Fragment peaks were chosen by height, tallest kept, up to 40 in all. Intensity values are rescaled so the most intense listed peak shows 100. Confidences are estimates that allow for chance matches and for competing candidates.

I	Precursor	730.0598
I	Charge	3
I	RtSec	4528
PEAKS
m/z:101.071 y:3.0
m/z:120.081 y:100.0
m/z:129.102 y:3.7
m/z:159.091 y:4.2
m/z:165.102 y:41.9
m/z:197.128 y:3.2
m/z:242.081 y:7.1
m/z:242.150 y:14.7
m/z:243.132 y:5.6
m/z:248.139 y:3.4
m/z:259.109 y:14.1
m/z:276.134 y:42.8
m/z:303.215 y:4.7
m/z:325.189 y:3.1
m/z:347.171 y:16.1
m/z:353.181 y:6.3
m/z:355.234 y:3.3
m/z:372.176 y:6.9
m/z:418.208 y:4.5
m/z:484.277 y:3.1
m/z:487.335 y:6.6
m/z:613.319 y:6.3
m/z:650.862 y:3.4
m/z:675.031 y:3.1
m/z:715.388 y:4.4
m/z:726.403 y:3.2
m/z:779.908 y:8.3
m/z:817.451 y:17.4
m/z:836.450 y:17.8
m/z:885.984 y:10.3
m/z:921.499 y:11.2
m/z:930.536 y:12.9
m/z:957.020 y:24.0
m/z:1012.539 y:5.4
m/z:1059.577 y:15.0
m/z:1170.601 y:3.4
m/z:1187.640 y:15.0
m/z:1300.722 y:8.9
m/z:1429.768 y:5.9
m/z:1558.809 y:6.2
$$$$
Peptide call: FQAAVLEELQELSNEALRK - near certain, 99%
Modified residues: none
Source protein: F-actin-capping protein subunit alpha-3 (CAPZA3, Q96KX2)
Taxon: Homo sapiens
Neutral mass: 2187.158 Da
Peak labels: 101.07: Imm-Q | 120.08: Imm-F | 129.10: y1-H2O | 242.15: internal LQ | 243.13: internal LE | 248.14: a2 | 259.11: b2-NH3 | 276.13: b2 | 303.22: y2 | 347.17: b3 | 355.23: internal AAVL | 372.18: internal LEE | 418.21: b4 | 484.28: internal LQEL | 487.34: y4 | 650.86: y11 2+ | 715.39: y12 2+ | 779.91: y13 2+ | 817.45: y7 | 836.45: y14 2+ | 885.98: y15 2+ | 921.50: y16 2+ | 930.54: y8 | 957.02: y17 2+ | 1059.58: y9 | 1187.64: y10 | 1300.72: y11 | 1429.77: y12 | 1558.81: y13

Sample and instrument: Sampled organism(s): Homo sapiens. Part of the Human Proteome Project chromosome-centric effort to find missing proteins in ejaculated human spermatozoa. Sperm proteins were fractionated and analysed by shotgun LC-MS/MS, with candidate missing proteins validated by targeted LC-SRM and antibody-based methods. Ejaculated human spermatozoa proteins fractionated and trypsin-digested; shotgun LC-MS/MS on Q Exactive instruments, with targeted LC-SRM and immunohistochemistry validation. Sample conditions: material: ejaculated spermatozoa. The enzyme used for digestion was trypsin. Peptides were fragmented with HCD.